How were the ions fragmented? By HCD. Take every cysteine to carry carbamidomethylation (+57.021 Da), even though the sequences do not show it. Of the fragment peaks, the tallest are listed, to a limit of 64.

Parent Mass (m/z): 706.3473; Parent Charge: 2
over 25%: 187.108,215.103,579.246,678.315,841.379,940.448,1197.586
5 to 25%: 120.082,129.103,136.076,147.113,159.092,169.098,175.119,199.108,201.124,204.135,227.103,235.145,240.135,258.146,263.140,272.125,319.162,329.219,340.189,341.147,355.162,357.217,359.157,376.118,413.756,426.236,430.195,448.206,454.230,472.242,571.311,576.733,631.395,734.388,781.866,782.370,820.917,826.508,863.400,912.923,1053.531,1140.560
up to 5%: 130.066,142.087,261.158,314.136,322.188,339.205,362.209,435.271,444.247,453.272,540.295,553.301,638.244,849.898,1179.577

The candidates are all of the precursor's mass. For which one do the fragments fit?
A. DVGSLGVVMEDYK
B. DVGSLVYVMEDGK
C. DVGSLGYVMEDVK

Answer: B

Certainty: 0.99
Ions assigned: 187.108 -> a2, 841.379 -> y7, 940.448 -> y8, 1197.586 -> y11, 579.246 -> y5, 215.103 -> b2, 678.315 -> y6, 341.147 -> b4-H2O, 454.230 -> b5-H2O, 1053.531 -> y9, 448.206 -> y4, 272.125 -> b3, 319.162 -> y3, 359.157 -> b4, 204.135 -> y2, 136.076 -> immonium Y, 240.135 -> internal GSL-H2O, 129.103 -> y1-H2O, 472.242 -> b5, 263.140 -> internal VY, 1140.560 -> y10, 357.217 -> internal VGSL, 258.146 -> internal GSL, 430.195 -> y4-H2O, 235.145 -> internal VY-CO, 376.118 -> internal MED, 147.113 -> y1, 201.124 -> internal SL, 571.311 -> b6, 553.301 -> b6-H2O, 362.209 -> internal VYV, 1179.577 -> y11-H2O, 444.247 -> a5